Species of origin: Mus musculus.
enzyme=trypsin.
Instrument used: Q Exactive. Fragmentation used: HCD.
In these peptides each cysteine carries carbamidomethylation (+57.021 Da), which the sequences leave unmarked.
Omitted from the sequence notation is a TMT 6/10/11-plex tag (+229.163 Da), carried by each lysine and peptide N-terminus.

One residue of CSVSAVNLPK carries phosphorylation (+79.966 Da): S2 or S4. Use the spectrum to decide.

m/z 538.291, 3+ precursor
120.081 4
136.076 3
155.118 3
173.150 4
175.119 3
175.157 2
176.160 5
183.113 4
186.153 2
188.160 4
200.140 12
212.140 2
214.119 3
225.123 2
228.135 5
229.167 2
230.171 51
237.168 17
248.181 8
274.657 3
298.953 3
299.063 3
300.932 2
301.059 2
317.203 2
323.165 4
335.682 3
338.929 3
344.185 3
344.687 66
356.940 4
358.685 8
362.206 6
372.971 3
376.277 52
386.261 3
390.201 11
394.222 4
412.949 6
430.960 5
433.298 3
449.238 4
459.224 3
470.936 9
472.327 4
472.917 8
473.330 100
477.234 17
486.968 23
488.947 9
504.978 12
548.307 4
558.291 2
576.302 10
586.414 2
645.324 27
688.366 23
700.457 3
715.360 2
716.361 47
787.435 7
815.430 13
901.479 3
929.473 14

A fit to b2 at 477.234 and b3 at 576.302 is obtained with S4 and not with S2. Site = S4; peptide = CSVS(ph)AVNLPK.

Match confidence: confident
Fragment assignments: 376.277 [y1], 473.330 [y2], 237.168 [y2^2], 586.414 [y3], 700.457 [y4], 390.201 [b1], 477.234 [b2], 576.302 [b3], 459.224 [b2-H2O], 558.291 [b3-H2O], 645.324 [b4-H3PO4], 716.361 [b5-H3PO4], 815.430 [b6-H3PO4], 929.473 [b7-H3PO4], 362.206 [a1], 449.238 [a2], 548.307 [a3], 200.140 [int NL-CO], 214.119 [int VN], 228.135 [int NL], 230.171 [cleaved tag]